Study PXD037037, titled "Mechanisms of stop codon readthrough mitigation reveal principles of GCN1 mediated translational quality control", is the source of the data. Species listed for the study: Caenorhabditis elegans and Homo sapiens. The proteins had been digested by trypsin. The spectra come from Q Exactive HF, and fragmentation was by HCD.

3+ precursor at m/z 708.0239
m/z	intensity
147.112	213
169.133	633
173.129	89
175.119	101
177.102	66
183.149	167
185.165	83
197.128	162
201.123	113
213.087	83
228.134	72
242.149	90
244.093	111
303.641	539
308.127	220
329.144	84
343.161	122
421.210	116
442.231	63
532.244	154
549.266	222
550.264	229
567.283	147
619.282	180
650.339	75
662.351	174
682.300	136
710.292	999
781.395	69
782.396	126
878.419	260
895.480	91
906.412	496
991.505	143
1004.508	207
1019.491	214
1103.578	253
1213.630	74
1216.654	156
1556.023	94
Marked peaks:
y1 147.112
int. PV-CO 169.133
int. PV 197.128
int. NL 228.134
int. VDN 329.144
int. DNL 343.161
int. IVDN 442.231
b4-H2O 532.244
y4 549.266
b4 550.264
y5 662.351
a5 682.300
b5 710.292
a7 878.419
b7 906.412
a8 991.505
y8 1004.508
b8 1019.491
y9 1103.578
y10 1216.654
Interpretation: RETYC(+57.02)PVIVDNLIQ(+0.98)LC(+57.02)K
Match confidence: 60%
Observed mass: 2121.050 Da